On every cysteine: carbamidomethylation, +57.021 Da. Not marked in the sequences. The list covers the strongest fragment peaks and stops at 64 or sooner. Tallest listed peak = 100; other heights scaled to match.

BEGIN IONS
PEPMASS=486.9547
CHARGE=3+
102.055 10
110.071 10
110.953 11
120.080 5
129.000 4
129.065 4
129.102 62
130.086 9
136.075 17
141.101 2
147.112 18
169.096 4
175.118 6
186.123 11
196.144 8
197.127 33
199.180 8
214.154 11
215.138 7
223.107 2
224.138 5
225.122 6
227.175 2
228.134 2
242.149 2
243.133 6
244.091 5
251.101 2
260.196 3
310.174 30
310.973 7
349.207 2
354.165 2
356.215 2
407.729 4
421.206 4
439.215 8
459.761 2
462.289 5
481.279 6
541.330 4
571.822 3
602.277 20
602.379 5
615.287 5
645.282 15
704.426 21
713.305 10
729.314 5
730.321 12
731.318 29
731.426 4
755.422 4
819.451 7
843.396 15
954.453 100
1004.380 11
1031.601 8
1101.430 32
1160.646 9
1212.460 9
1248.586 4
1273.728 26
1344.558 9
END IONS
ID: GKLELVDNKITTK, firm
Share of listed intensity explained: 30%; Backbone bonds with an ion: 9 of 12; Stretches of unproven order: G1-K2, N8-K9
Interpreted peaks: {"147.11": "y1", "349.21": "y3", "462.29": "y4", "704.43": "y6", "819.45": "y7", "459.76": "y8++", "1031.60": "y9", "1160.65": "y10", "1273.73": "y11", "186.12": "b2", "541.33": "b5", "755.42": "b7", "129.10": "y1-H2O", "130.09": "y1-NH3", "571.82": "y10-H2O++", "169.10": "b2-NH3", "141.10": "b3-H2O++", "481.28": "parent-NH3+++", "102.06": "immonium E"}

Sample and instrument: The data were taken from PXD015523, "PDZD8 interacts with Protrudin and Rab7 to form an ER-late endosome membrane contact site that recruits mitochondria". This one is from Homo sapiens. Proteins were digested with trypsin. Acquisition was done on Q Exactive Plus. Fragment m/z values are singly charged equivalents where a charge could be assigned, and as recorded otherwise.